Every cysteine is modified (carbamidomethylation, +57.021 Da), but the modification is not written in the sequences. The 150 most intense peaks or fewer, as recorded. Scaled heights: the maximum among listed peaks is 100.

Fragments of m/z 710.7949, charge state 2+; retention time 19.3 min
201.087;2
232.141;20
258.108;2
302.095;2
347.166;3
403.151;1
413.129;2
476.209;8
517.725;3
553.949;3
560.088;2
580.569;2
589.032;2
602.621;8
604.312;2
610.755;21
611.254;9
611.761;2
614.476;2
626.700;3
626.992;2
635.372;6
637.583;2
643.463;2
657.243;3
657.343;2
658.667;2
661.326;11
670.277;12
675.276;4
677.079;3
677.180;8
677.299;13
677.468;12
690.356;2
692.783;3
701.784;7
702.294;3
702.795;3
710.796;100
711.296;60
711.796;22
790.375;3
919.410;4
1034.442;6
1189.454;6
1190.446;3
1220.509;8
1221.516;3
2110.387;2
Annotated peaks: 232.141 is y2 +GR; 347.166 is y3 +D; 476.209 is y4 +E; 604.312 is y5 +K; 661.326 is y6 +G; 790.375 is y7 +E; 919.410 is y8 +E; 1034.442 is y9 +D; 517.725 is y9²⁺; 1220.509 is y11 +GE; 610.755 is y11²⁺; 675.276 is y12²⁺ +E; 201.087 is b2 +AE; 258.108 is b3 +G; 1189.454 is b11; 701.784 is precursor-H2O²⁺; 710.796 is precursor²⁺; 611.254 is y11²⁺ M+1; 611.761 is y11²⁺ M+2; 711.296 is precursor²⁺ M+1; 711.796 is precursor²⁺ M+2; 1221.516 is y11 M+1
Suggested sequence: AEGEDEEGKEDGR
Match confidence: very high, 99%
Mods: none; Molecular formula: C54H85N17O28; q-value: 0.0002; Organism: Mus musculus; Observed mass: 1419.575 Da; Order taken from the database: G12-R13

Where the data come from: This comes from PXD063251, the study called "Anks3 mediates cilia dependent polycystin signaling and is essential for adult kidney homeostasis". The biological material was derived from Mus musculus. The sample: strain: Pkd1 flox/flox; Pax8rtTA; TetOCre; material: primary kidney cell culture; extract: anti-Anks3 immunoprecipitate, 75 kDa gel band. Proteins were cut into peptides with trypsin. Acquired on Q Exactive Plus.